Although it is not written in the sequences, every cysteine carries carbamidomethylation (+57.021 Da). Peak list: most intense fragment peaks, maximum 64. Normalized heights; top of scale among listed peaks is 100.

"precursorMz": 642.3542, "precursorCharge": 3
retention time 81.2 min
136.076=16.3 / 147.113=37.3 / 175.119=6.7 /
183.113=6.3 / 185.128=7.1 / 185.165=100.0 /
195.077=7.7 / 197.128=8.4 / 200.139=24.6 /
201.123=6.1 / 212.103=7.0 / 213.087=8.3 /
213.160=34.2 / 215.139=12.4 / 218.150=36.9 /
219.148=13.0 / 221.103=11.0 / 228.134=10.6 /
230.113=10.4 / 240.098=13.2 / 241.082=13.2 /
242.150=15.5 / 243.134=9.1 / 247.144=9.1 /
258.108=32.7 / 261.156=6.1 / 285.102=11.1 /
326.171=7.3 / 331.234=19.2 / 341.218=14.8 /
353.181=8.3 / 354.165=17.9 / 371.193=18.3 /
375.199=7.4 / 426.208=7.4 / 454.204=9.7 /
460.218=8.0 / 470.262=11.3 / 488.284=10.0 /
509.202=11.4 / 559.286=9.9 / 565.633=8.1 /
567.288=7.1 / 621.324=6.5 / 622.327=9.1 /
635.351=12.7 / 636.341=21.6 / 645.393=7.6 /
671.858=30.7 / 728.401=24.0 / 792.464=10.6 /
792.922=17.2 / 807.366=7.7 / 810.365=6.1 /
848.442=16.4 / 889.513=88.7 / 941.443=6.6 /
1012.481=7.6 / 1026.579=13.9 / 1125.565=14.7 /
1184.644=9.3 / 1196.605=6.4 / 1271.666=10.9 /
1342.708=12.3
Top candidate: VLQEIASGTHPFSQVLAK (very high)
Molecular formula: C87H141N23O26
Calculated monoisotopic mass: 1924.0418 Da
Mass error: -0.5 ppm
Bond coverage: 13 of 17
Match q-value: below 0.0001
Fragment matches:
136.076=16.3 n/a / 147.113=37.3 y1 / 175.119=6.7 n/a /
183.113=6.3 n/a / 185.128=7.1 internal IA / 185.165=100.0 a2 /
195.077=7.7 n/a / 197.128=8.4 n/a / 200.139=24.6 y2-H2O /
201.123=6.1 y2-NH3 / 212.103=7.0 n/a / 213.087=8.3 n/a /
213.160=34.2 b2 / 215.139=12.4 internal EI-CO / 218.150=36.9 y2 /
219.148=13.0 n/a / 221.103=11.0 n/a / 228.134=10.6 internal QV /
230.113=10.4 internal QE-CO / 240.098=13.2 internal QE-H2O / 241.082=13.2 n/a /
242.150=15.5 internal LQ / 243.134=9.1 internal EI / 247.144=9.1 n/a /
258.108=32.7 internal QE / 261.156=6.1 n/a / 285.102=11.1 n/a /
326.171=7.3 n/a / 331.234=19.2 y3 / 341.218=14.8 b3 /
353.181=8.3 internal LQE-H2O / 354.165=17.9 n/a / 371.193=18.3 internal LQE /
375.199=7.4 n/a / 426.208=7.4 n/a / 454.204=9.7 n/a /
460.218=8.0 internal PFSQ / 470.262=11.3 b4 / 488.284=10.0 n/a /
509.202=11.4 n/a / 559.286=9.9 internal PFSQV / 565.633=8.1 n/a /
567.288=7.1 n/a / 621.324=6.5 n/a / 622.327=9.1 n/a /
635.351=12.7 n/a / 636.341=21.6 y12(2+) / 645.393=7.6 y6 /
671.858=30.7 y13(2+) / 728.401=24.0 y14(2+) / 792.464=10.6 y7 /
792.922=17.2 y15(2+) / 807.366=7.7 n/a / 810.365=6.1 n/a /
848.442=16.4 y16-NH3(2+) / 889.513=88.7 y8 / 941.443=6.6 n/a /
1012.481=7.6 n/a / 1026.579=13.9 y9 / 1125.565=14.7 n/a /
1184.644=9.3 y11 / 1196.605=6.4 n/a / 1271.666=10.9 y12 /
1342.708=12.3 y13

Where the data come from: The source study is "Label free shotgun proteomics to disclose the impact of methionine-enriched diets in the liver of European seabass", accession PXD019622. Organism of origin: Dicentrarchus labrax. Recorded for this sample: material: liver; time: 85 days of feeding. Proteins were subjected to digestion with trypsin. Spectra from Q Exactive.